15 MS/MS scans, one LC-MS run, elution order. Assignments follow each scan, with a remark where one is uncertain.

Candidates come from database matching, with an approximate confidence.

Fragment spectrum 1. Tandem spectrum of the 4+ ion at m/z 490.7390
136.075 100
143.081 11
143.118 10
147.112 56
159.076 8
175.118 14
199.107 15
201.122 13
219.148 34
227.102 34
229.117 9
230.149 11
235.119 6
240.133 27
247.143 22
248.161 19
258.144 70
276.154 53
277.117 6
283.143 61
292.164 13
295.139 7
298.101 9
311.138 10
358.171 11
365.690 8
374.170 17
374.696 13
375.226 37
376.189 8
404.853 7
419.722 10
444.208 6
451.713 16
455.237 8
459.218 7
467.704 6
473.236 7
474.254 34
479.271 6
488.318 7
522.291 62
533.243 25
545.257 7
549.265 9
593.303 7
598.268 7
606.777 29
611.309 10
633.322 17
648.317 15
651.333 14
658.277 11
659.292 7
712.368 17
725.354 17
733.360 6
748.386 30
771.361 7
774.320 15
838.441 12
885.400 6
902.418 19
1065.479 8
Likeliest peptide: [+57.0215]-FYKEETKNDPEFVEK 0.25 / FYKEE[+57.0215]TKNDPEFVEK 0.15 / FYKE[+57.0215]ETKNDPEFVEK 0.15 / FYKEETKND[+57.0215]PEFVEK 0.05
Positional isomers that this scan does not fully resolve.
Observed mass: 1958.927 Da
Identified fragments, assuming the first:
m/z 136.075: immonium Y
m/z 147.112: y1
m/z 199.107: internal PE-CO
m/z 201.122: internal VE-CO
m/z 219.148: internal FV-CO
m/z 227.102: internal PE
m/z 229.117: internal VE
m/z 230.149: internal TK
m/z 247.143: internal FV
m/z 258.144: y2-H2O
m/z 276.154: y2
m/z 277.117: internal EF
m/z 292.164: internal YK
m/z 358.171: internal KND
m/z 365.690: y6-H2O 2+
m/z 374.170: internal PEF
m/z 374.696: y6 2+
m/z 375.226: y3
m/z 376.189: internal EFV
m/z 404.853: b9 3+
m/z 459.218: internal TKND
m/z 473.236: internal ETKN
m/z 522.291: y4
m/z 549.265: b8 2+
m/z 598.268: b9-NH3 2+
m/z 606.777: b9 2+
m/z 633.322: y5-H2O
m/z 651.333: y5
m/z 748.386: y6

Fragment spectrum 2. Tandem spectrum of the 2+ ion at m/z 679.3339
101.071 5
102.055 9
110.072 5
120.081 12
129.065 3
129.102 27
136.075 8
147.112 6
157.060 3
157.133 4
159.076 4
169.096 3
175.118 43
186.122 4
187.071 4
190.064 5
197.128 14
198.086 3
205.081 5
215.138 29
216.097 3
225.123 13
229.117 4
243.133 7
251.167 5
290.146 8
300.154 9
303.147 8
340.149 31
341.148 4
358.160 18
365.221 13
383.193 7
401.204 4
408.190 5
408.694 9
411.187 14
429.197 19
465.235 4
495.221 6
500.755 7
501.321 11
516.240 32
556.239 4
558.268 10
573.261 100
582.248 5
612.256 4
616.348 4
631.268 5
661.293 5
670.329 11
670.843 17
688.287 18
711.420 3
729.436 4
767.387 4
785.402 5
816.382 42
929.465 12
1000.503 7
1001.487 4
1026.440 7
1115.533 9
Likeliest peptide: ELDAIKDPE[+57.0215]DR 0.70
Observed mass: 1356.653 Da
Identified fragments:
m/z 102.055: a1
m/z 159.076: internal DA-CO
m/z 175.118: y1
m/z 187.071: internal DA
m/z 215.138: a2
m/z 225.123: b2-H2O
m/z 229.117: internal LD
m/z 243.133: b2
m/z 290.146: y2
m/z 300.154: internal LDA
m/z 340.149: b3-H2O
m/z 358.160: b3
m/z 401.204: a4
m/z 408.694: y6 2+
m/z 411.187: b4-H2O
m/z 429.197: b4
m/z 465.235: y7 2+
m/z 500.755: y8 2+
m/z 556.239: y4-NH3
m/z 558.268: y9 2+
m/z 573.261: y4
m/z 670.329: precursor-H2O 2+
m/z 688.287: y5
m/z 767.387: b7-H2O
m/z 785.402: b7
m/z 816.382: y6
m/z 929.465: y7
m/z 1000.503: y8
m/z 1115.533: y9

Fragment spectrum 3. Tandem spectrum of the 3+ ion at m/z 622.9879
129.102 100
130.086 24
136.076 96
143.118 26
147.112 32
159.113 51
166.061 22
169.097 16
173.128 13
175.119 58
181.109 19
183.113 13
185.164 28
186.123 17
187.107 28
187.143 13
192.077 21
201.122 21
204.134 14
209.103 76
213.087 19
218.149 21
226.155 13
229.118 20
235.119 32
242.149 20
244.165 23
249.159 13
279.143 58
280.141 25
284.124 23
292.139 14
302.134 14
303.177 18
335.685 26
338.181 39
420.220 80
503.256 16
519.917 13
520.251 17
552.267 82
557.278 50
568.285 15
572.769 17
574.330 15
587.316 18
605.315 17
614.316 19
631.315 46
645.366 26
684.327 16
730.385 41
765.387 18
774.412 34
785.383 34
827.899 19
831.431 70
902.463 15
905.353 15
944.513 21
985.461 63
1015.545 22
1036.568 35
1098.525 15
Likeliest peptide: LVPH[+57.0215]YISGSADLHGSTR 0.15 / LVPHYISGSAD[+57.0215]LHGSTR 0.10
Positional isomers that this scan does not fully resolve.
Observed mass: 1865.942 Da
Identified fragments, assuming the first:
m/z 136.076: immonium Y
m/z 175.119: y1
m/z 185.164: a2
m/z 279.143: y5 2+
m/z 335.685: y6 2+
m/z 420.220: y4
m/z 519.917: y14 3+
m/z 520.251: y14 3+ isotope
m/z 552.267: y15 3+
m/z 557.278: y5
m/z 568.285: internal PH[+57.0215]YI
m/z 785.383: y7
m/z 827.899: y15 2+

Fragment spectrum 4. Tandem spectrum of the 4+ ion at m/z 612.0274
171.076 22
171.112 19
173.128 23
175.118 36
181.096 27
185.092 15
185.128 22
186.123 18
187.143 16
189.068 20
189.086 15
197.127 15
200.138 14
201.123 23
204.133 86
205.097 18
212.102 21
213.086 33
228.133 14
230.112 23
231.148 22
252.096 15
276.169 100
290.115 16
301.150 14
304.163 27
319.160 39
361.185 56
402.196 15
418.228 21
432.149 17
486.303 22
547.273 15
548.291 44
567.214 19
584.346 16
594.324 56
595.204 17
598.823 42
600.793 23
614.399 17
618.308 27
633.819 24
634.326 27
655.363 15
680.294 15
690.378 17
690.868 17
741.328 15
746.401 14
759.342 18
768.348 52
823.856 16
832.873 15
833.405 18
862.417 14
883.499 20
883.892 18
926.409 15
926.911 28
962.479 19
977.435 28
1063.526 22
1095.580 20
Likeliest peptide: [+57.0215]-VFGMTSTEGYDHTESKAEVDGK 0.70
Observed mass: 2444.080 Da
Identified fragments:
m/z 171.076: internal TS-H2O
m/z 186.123: y2-H2O
m/z 189.068: internal GM
m/z 189.086: internal TS
m/z 200.138: internal KA
m/z 204.133: y2
m/z 205.097: internal FG
m/z 276.169: a2
m/z 290.115: internal GMT
m/z 301.150: y3-H2O
m/z 304.163: b2
m/z 319.160: y3
m/z 361.185: b3
m/z 418.228: y4
m/z 547.273: y5
m/z 600.793: y11 2+
m/z 618.308: y6
m/z 746.401: y7
m/z 759.342: y14-H2O 2+
m/z 768.348: y14 2+
m/z 832.873: y15 2+
m/z 926.911: y17 2+
m/z 962.479: y9
m/z 977.435: y18 2+
m/z 1063.526: y10

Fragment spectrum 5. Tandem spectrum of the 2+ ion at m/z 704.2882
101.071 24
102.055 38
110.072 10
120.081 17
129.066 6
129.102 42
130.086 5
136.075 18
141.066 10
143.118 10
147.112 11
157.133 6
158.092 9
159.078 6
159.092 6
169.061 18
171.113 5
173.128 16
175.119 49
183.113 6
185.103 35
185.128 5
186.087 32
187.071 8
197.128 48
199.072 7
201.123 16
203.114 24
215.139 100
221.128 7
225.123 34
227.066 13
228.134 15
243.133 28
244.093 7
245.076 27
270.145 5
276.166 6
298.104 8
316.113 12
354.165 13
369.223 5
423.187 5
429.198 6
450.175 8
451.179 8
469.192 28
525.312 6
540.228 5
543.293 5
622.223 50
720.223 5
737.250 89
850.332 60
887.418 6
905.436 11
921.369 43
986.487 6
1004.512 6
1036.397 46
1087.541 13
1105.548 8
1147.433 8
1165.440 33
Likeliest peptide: ELEDALDD[+57.0215]C[+57.0215]DR 0.70
Observed mass: 1406.562 Da
Identified fragments:
m/z 102.055: a1
m/z 157.133: internal AL-CO
m/z 158.092: y1-NH3
m/z 159.078: internal DA-CO
m/z 175.119: y1
m/z 185.128: internal AL
m/z 187.071: internal DA
m/z 215.139: a2
m/z 225.123: b2-H2O
m/z 227.066: internal ED-H2O
m/z 243.133: b2
m/z 245.076: internal ED
m/z 298.104: internal EDA-H2O
m/z 316.113: internal EDA
m/z 354.165: b3-H2O
m/z 429.198: internal LEDA
m/z 450.175: y3
m/z 469.192: b4-H2O
m/z 540.228: b5-H2O
m/z 622.223: y4
m/z 720.223: y5-NH3
m/z 737.250: y5
m/z 850.332: y6
m/z 921.369: y7
m/z 1036.397: y8
m/z 1147.433: y9-H2O
m/z 1165.440: y9

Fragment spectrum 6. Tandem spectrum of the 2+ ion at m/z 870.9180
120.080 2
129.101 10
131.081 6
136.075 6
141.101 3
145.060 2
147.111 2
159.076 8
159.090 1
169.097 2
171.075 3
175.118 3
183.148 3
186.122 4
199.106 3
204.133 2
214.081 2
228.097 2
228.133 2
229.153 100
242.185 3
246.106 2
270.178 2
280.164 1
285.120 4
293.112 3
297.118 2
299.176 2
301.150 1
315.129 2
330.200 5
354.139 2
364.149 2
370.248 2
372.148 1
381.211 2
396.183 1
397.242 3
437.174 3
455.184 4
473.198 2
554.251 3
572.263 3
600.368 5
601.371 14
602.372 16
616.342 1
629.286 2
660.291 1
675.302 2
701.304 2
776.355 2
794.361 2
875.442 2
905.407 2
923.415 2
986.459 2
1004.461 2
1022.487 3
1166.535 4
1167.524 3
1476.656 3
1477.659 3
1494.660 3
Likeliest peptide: SASGSTVEFKD[+57.0215]TGSTPI 0.30 / SASGSTVEFK[+57.0215]DTGSTPI 0.05
Positional isomers that this scan does not fully resolve.
Observed mass: 1739.821 Da
Identified fragments, assuming the first:
m/z 120.080: immonium F
m/z 131.081: a2
m/z 145.060: internal SG
m/z 159.076: b2
m/z 199.106: internal TP
m/z 228.097: b3-H2O
m/z 229.153: y2
m/z 246.106: b3
m/z 285.120: b4-H2O
m/z 301.150: internal KD[+57.0215]
m/z 330.200: y3
m/z 372.148: b5-H2O
m/z 473.198: b6-H2O
m/z 572.263: b7-H2O
m/z 701.304: b8-H2O
m/z 875.442: y8
m/z 1166.535: b11
m/z 1494.660: b15-H2O

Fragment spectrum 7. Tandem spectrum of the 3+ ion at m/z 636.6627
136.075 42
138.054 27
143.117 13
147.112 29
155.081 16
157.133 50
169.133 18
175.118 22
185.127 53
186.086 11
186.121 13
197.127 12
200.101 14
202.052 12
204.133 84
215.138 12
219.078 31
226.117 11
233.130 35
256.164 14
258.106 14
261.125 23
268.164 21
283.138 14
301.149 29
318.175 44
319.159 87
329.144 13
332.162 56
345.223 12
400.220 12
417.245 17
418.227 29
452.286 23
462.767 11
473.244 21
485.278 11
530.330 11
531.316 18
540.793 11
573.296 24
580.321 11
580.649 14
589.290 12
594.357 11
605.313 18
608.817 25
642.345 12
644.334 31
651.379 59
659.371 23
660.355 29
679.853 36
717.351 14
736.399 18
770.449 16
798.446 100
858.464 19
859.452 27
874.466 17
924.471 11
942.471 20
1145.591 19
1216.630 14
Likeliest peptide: no confident match
Observed mass: 1906.966 Da

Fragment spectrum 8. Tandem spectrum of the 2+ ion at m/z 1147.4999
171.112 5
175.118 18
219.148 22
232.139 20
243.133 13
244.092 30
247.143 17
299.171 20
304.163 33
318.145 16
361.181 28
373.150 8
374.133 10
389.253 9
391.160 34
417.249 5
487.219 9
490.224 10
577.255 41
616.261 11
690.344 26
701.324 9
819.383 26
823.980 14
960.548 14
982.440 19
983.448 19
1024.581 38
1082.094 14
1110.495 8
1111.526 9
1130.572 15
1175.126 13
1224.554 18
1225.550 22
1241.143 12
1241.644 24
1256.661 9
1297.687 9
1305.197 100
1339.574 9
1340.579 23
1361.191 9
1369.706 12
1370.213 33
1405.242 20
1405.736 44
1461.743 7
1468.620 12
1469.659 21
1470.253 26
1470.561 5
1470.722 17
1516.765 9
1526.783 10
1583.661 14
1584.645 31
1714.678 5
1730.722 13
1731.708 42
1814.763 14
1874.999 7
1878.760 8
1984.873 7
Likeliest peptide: FVGLM[+15.9949]FDEDNQYELSEE[+57.0215]R 0.70
Observed mass: 2292.985 Da
Identified fragments:
m/z 175.118: y1
m/z 219.148: a2
m/z 247.143: b2
m/z 304.163: b3
m/z 318.145: internal GLM[+15.9949]
m/z 361.181: y2
m/z 389.253: a4
m/z 417.249: b4
m/z 490.224: y3
m/z 577.255: y4
m/z 690.344: y5
m/z 819.383: y6
m/z 982.440: y7
m/z 983.448: y7 isotope
m/z 1110.495: y8
m/z 1224.554: y9
m/z 1225.550: y9 isotope
m/z 1339.574: y10
m/z 1468.620: y11
m/z 1583.661: y12
m/z 1730.722: y13

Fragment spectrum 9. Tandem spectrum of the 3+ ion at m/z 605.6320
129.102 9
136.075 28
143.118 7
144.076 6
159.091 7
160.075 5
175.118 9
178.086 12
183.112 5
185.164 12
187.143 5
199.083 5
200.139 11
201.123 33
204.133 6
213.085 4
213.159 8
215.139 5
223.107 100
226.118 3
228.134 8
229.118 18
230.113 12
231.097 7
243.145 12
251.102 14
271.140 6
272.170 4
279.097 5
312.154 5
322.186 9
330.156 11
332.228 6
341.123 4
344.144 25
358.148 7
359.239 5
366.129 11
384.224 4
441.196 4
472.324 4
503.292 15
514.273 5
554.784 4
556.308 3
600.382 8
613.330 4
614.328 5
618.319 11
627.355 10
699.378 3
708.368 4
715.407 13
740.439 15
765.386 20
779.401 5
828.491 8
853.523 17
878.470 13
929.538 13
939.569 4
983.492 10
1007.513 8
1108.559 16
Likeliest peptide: SYDLDITEIFDGNK[+57.0215]K 0.50 / SYDLDITEIFDGNKK[+57.0215] 0.25
Positional isomers that this scan does not fully resolve.
Observed mass: 1813.874 Da
Identified fragments, assuming the first:
m/z 129.102: y1-H2O
m/z 136.075: immonium Y
m/z 223.107: a2
m/z 251.102: b2
m/z 332.228: y2
m/z 344.144: internal DLD
m/z 366.129: b3
m/z 503.292: y4
m/z 554.784: y9 2+
m/z 618.319: y5
m/z 765.386: y6
m/z 878.470: y7
m/z 1007.513: y8
m/z 1108.559: y9

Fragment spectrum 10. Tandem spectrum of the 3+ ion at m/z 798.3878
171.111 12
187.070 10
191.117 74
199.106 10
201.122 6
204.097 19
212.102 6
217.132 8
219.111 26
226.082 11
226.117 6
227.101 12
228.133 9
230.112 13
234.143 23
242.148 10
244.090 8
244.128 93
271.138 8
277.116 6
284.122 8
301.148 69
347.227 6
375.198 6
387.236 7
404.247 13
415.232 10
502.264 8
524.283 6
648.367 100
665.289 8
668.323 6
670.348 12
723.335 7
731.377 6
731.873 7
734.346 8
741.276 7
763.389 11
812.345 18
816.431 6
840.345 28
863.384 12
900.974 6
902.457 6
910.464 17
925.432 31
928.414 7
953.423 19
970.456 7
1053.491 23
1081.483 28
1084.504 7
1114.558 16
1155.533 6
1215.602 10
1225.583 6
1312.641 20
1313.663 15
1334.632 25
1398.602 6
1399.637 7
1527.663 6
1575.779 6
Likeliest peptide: AFENEAGVIQPTGFFDPFGLSK plus a sodium ion in place of a proton (+21.982 Da), site not determined 0.90
Protein's organism: Phaeodactylum tricornutum; Observed mass: 2392.142 Da
Identified fragments:
m/z 191.117: a2
m/z 219.111: b2
m/z 228.133: internal AGV
m/z 234.143: y2
m/z 347.227: y3
m/z 404.247: y4
m/z 415.232: internal PFGL
m/z 502.264: internal PFGLS
m/z 648.367: y6
m/z 665.289: internal PTGFFD
m/z 741.276: b7
m/z 763.389: y7
m/z 812.345: a8
m/z 840.345: b8
m/z 910.464: y8
m/z 925.432: a9
m/z 953.423: b9
m/z 1053.491: a10
m/z 1081.483: b10
m/z 1114.558: y10
m/z 1215.602: y11
m/z 1312.641: y12

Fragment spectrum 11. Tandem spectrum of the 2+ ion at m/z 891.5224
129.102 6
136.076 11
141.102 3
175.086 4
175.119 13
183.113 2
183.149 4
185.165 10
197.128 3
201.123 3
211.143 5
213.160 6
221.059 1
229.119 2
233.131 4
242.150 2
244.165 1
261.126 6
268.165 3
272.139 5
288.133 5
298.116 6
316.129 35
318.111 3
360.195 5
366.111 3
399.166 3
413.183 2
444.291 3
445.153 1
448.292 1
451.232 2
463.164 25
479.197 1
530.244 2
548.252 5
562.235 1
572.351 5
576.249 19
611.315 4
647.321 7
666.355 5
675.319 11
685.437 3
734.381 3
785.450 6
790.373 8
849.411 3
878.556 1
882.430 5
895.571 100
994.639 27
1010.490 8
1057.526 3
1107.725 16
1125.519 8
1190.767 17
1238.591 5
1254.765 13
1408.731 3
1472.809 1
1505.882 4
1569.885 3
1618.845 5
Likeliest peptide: IVPW[+31.9898]M[+15.9949]IVPLIQGVLR 0.90
Elemental formula: C84H140N20O20S; Calculated monoisotopic mass: 1781.0273 Da; Bonds covered: 10 of 14; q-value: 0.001; Protein's organism: Phaeodactylum tricornutum; Observed mass: 1781.030 Da
Identified fragments:
m/z 175.119: y1
m/z 183.149: internal PL-CO
m/z 185.165: a2
m/z 197.128: internal VP
m/z 211.143: internal PL
m/z 213.160: b2
m/z 233.131: internal M[+15.9949]I-CO
m/z 242.150: internal IQ
m/z 261.126: internal M[+15.9949]I
m/z 288.133: internal PW[+31.9898]-CO
m/z 316.129: internal PW[+31.9898]
m/z 360.195: internal M[+15.9949]IV
m/z 366.111: internal W[+31.9898]M[+15.9949]
m/z 444.291: y4
m/z 448.292: y8 2+
m/z 463.164: internal PW[+31.9898]M[+15.9949]
m/z 479.197: internal W[+31.9898]M[+15.9949]I
m/z 562.235: internal VPW[+31.9898]M[+15.9949]
m/z 572.351: y5
m/z 576.249: internal PW[+31.9898]M[+15.9949]I
m/z 611.315: b5-CH4SO
m/z 647.321: a5
m/z 675.319: b5
m/z 685.437: y6
m/z 785.450: y13 2+
m/z 878.556: y8-NH3
m/z 895.571: y8
m/z 994.639: y9
m/z 1107.725: y10
m/z 1190.767: y11-CH4SO
m/z 1254.765: y11
m/z 1472.809: y12
m/z 1505.882: y13-CH4SO
m/z 1569.885: y13

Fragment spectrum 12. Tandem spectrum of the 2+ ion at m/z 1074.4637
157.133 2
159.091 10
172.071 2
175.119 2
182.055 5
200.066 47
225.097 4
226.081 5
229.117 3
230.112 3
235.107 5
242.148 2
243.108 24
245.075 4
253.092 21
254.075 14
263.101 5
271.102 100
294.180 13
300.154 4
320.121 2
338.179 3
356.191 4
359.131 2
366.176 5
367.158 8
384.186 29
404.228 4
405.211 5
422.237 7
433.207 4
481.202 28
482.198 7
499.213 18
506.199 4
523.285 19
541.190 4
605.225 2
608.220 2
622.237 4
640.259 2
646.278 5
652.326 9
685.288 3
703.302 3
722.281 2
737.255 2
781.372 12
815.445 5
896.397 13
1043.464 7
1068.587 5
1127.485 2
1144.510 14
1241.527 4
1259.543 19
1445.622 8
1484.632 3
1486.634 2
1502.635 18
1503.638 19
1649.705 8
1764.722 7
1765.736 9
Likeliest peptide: [+27.9949]-NGAIDFGWDTFDEETQFK 0.65
Observed mass: 2146.913 Da
Identified fragments:
m/z 159.091: immonium W
m/z 172.071: a2
m/z 182.055: b2-H2O
m/z 200.066: b2
m/z 229.117: internal ID
m/z 230.112: internal TQ
m/z 235.107: internal DF-CO
m/z 242.148: internal GAI
m/z 243.108: a3
m/z 245.075: internal DE
m/z 253.092: b3-H2O
m/z 254.075: b3-NH3
m/z 263.101: internal DF
m/z 271.102: b3
m/z 294.180: y2
m/z 300.154: internal AID
m/z 320.121: internal DFG
m/z 356.191: a4
m/z 359.131: internal GWD
m/z 366.176: b4-H2O
m/z 367.158: b4-NH3
m/z 384.186: b4
m/z 404.228: y3-H2O
m/z 405.211: y3-NH3
m/z 422.237: y3
m/z 433.207: internal IDFG
m/z 481.202: b5-H2O
m/z 499.213: b5
m/z 506.199: internal DFGW
m/z 523.285: y4
m/z 646.278: b6
m/z 652.326: y5
m/z 685.288: b7-H2O
m/z 703.302: b7
m/z 781.372: y6
m/z 896.397: y7
m/z 1043.464: y8
m/z 1127.485: y9-NH3
m/z 1144.510: y9
m/z 1241.527: y10-H2O
m/z 1259.543: y10
m/z 1445.622: y11
m/z 1484.632: y12-H2O
m/z 1502.635: y12
m/z 1503.638: y12 isotope
m/z 1649.705: y13
m/z 1764.722: y14
m/z 1765.736: y14 isotope

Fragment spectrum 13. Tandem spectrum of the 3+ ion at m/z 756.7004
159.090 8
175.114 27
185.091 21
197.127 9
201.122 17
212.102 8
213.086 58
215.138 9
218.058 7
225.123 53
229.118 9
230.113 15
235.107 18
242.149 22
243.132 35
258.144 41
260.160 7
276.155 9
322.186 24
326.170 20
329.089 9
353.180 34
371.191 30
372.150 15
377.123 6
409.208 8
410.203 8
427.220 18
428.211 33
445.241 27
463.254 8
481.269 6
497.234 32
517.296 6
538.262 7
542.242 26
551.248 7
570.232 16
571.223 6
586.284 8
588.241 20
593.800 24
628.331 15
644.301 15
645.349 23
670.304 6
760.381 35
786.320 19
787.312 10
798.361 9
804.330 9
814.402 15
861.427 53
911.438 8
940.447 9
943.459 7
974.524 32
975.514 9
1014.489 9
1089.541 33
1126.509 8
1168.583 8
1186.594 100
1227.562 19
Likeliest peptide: [+27.9949]-LTQGC[+57.0215]FSFLPDLTDQQIEK 0.90
Elemental formula: C100H154N24O34S; Calculated monoisotopic mass: 2267.0780 Da; Bonds covered: 12 of 18; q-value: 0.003; Protein's organism: Phaeodactylum tricornutum; Observed mass: 2267.079 Da
Identified fragments:
m/z 185.091: internal PD-CO
m/z 201.122: internal DL-CO
m/z 212.102: internal TQ-H2O
m/z 213.086: internal PD
m/z 215.138: a2
m/z 218.058: internal GC[+57.0215]
m/z 225.123: b2-H2O
m/z 229.118: internal DL
m/z 230.113: internal TQ
m/z 235.107: internal FS
m/z 242.149: internal QI
m/z 243.132: b2
m/z 258.144: y2-H2O
m/z 276.155: y2
m/z 326.170: internal LPD
m/z 353.180: b3-H2O
m/z 371.191: b3
m/z 372.150: internal DQQ
m/z 410.203: b4-H2O
m/z 427.220: internal PDLT
m/z 428.211: b4
m/z 445.241: internal SFLP
m/z 517.296: y4
m/z 542.242: internal PDLTD
m/z 570.232: b5-H2O
m/z 571.223: b5-NH3
m/z 588.241: b5
m/z 593.800: y10 2+
m/z 628.331: y5-NH3
m/z 645.349: y5
m/z 670.304: internal PDLTDQ
m/z 760.381: y6
m/z 804.330: b7-H2O
m/z 861.427: y7
m/z 940.447: y16-H2O 2+
m/z 974.524: y8
m/z 1089.541: y9
m/z 1168.583: y10-H2O
m/z 1186.594: y10

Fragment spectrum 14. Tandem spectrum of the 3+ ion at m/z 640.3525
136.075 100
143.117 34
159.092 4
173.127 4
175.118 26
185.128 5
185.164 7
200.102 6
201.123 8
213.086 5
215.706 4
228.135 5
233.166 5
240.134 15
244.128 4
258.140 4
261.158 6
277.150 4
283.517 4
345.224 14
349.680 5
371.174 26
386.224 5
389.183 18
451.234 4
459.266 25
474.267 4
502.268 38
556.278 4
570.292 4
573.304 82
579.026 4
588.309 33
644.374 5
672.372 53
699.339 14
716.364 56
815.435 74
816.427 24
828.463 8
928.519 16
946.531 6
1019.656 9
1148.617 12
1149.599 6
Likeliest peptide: [+57.0215]-ISMLAVVGYLVQENGIR 0.75
Observed mass: 1918.036 Da
Identified fragments:
m/z 136.075: immonium Y
m/z 143.117: a1
m/z 175.118: y1
m/z 185.128: internal LA
m/z 228.135: internal VQ
m/z 240.134: b2-H2O
m/z 345.224: y3
m/z 349.680: y6-H2O 2+
m/z 371.174: b3-H2O
m/z 389.183: b3
m/z 459.266: y4
m/z 502.268: b4
m/z 570.292: y5-H2O
m/z 573.304: b5
m/z 588.309: y5
m/z 644.374: a6
m/z 672.372: b6
m/z 699.339: y6-NH3
m/z 716.364: y6
m/z 815.435: y7
m/z 828.463: b8
m/z 928.519: y8

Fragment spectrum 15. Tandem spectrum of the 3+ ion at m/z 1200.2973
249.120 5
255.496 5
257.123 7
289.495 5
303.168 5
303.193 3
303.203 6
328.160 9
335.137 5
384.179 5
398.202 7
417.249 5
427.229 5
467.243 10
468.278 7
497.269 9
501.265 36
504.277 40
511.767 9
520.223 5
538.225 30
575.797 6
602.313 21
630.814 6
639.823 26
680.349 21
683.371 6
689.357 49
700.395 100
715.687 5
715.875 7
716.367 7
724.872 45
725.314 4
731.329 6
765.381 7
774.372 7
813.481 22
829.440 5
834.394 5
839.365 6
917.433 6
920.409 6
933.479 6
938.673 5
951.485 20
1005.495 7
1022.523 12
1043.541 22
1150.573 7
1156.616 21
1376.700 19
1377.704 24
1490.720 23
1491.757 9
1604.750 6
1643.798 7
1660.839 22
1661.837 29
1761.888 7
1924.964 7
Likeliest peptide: unknown
Observed mass: 3597.870 Da

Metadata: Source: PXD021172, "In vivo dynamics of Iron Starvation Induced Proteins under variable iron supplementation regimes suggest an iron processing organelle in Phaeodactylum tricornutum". The sample was sourced from Phaeodactylum tricornutum. The sample: material: cells. Proteins were digested with trypsin. Instrument | Q Exactive Plus.